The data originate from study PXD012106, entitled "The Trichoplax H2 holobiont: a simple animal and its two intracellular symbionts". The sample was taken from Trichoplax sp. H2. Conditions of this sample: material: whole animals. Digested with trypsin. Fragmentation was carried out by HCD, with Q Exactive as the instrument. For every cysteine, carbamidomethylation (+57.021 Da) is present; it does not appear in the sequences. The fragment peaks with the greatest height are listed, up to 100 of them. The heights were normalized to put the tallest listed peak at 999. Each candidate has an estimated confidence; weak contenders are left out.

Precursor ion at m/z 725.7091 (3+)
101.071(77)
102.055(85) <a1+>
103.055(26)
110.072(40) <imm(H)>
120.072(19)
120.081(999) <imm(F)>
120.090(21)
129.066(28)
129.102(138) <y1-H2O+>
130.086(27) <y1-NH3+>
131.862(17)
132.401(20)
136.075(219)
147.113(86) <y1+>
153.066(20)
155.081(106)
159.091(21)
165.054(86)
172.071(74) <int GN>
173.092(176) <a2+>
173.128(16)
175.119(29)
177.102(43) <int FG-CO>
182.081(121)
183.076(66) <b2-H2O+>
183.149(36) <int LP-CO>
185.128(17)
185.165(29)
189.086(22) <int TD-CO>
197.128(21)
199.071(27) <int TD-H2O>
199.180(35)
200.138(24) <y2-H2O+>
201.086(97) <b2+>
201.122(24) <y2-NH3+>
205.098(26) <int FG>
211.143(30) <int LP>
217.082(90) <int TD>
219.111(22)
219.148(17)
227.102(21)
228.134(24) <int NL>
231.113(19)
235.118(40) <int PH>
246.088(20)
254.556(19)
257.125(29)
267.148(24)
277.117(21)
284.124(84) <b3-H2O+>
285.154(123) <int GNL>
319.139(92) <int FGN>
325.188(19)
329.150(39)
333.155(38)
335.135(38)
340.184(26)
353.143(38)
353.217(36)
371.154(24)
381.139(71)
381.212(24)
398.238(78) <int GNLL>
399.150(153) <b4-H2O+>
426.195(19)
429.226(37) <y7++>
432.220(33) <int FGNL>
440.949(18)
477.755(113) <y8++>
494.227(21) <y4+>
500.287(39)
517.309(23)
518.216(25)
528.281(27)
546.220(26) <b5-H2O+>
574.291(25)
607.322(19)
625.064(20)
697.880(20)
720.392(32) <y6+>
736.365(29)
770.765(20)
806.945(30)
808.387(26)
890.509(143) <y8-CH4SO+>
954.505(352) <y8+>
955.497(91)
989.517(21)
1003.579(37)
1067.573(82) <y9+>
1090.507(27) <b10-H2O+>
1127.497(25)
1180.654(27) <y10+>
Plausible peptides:
1) EATDFFGNLLLPHLIEM[+15.9949]AK: 99%
Modified residues: oxidation on M17
Calculated monoisotopic mass: 2174.1082 Da
Error: -1.2 ppm
Bonds covered: 8 of 18
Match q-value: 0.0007
Protein: Uncharacterized protein (TRIADDRAFT_36926, B3RKH6)
Protein positions: 415-433
Precursor neutral mass: 2174.105 Da
Residues the ladder does not order: E1-A2, T3-L9, E16-A18